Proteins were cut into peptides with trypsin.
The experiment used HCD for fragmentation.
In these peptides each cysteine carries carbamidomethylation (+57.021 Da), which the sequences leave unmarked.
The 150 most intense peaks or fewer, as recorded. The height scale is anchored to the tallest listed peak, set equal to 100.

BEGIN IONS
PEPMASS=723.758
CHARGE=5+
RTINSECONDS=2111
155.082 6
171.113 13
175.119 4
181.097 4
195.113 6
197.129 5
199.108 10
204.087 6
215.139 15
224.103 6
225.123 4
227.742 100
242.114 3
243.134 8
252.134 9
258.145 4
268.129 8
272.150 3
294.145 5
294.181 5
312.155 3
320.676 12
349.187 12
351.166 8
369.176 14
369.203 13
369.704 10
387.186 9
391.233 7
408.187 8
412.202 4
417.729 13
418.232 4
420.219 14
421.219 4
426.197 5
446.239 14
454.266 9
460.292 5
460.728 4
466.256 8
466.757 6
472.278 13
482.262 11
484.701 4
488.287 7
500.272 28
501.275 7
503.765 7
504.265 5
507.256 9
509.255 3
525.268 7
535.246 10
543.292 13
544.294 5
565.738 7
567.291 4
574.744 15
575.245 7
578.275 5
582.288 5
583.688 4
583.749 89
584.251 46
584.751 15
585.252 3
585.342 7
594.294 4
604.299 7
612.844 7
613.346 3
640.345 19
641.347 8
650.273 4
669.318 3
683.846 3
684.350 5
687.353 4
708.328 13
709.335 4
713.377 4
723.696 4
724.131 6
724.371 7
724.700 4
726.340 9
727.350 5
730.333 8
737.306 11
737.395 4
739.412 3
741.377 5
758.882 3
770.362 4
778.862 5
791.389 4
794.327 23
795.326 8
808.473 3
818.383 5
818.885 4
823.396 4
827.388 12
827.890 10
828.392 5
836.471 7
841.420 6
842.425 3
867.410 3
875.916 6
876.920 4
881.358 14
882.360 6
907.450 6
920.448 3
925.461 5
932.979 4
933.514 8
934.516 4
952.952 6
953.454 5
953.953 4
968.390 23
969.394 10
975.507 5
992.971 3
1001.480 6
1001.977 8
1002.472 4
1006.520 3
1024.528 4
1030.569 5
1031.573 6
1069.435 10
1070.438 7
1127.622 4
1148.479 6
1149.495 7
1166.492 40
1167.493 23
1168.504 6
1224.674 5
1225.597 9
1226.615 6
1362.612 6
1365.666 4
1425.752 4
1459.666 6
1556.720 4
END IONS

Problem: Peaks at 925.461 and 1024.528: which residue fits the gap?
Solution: The two peaks differ by 99.067; this matches valine (V), residue mass 99.068.

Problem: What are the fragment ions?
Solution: 155.082: int(GP); 171.113: int(GL); 175.119: y1+; 181.097: int(PT-H2O); 195.113: int(PP); 197.129: int(PV); 199.108: int(PT); 215.139: a2+; 224.103: int(PSG-H2O); 225.123: b2-H2O+; 242.114: int(PSG); 243.134: b2+; 252.134: int(GPP); 258.145: int(LSG); 268.129: y5++; 294.181: int(PPV); 312.155: b3-H2O+; 349.187: int(GPPP); 369.176: b4-H2O+; 387.186: b4+; 391.233: int(PPPV); 420.219: y4+; 421.219: y4+ isotope; 426.197: int(PSGPS); 446.239: int(PPPPG); 472.278: a5+; 482.262: b5-H2O+; 484.701: y10++; 488.287: int(PPPPV); 500.272: b5+; 501.275: b5+ isotope; 525.268: int(PSGPSV); 535.246: y5+; 543.292: int(PPPPPG); 544.294: int(PPPPPG) isotope; 574.744: y12-H2O++; 575.245: y12-H2O++ isotope; 583.749: y12++; 584.251: y12++ isotope; 584.751: y12++ 2nd isotope; 585.252: y12++ 3rd isotope; 585.342: int(PPPPPV); 650.273: y6+; 684.350: b7+; 713.377: a8+; 730.333: y15++; 737.306: y7+; 741.377: b8+; 778.862: y16++; 794.327: y8+; 795.326: y8+ isotope; 818.383: y17-H2O++; 818.885: y17-H2O++ isotope; 827.388: y17++; 827.890: y17++ isotope; 828.392: y17++ 2nd isotope; 867.410: y18-NH3++; 875.916: y18++; 881.358: y9+; 882.360: y9+ isotope; 907.450: b10-H2O+; 925.461: b10+; 952.952: y20++; 953.454: y20++ isotope; 953.953: y20++ 2nd isotope; 968.390: y10+; 969.394: y10+ isotope; 1001.480: y21++; 1001.977: y21++ isotope; 1002.472: y21++ 2nd isotope; 1006.520: b11-H2O+; 1024.528: b11+; 1069.435: y11+; 1070.438: y11+ isotope; 1148.479: y12-H2O+; 1166.492: y12+; 1167.493: y12+ isotope; 1168.504: y12+ 2nd isotope; 1225.597: b14+; 1362.612: y14+; 1459.666: y15+; 1556.720: y16+

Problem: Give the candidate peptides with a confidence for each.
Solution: ELSGLPSGPSVGSGPPPPPPGPPPPPVPTSSGSDDSASR
Posterior probability: 0.99
Next best: nothing close

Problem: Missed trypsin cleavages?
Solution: No missed sites.

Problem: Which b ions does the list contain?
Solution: b2, b4, b5, b7, b8, b10, b11 and b14.

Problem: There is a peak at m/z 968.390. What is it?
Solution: m/z 968.390 is assigned as y10+, that is, the last 10 residues (SSGSDDSASR), charge 1+.

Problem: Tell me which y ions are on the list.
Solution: y1, y4, y5, y6, y7, y8, y9, y10, y11, y12, y14, y15, y16, y17, y18, y20 and y21.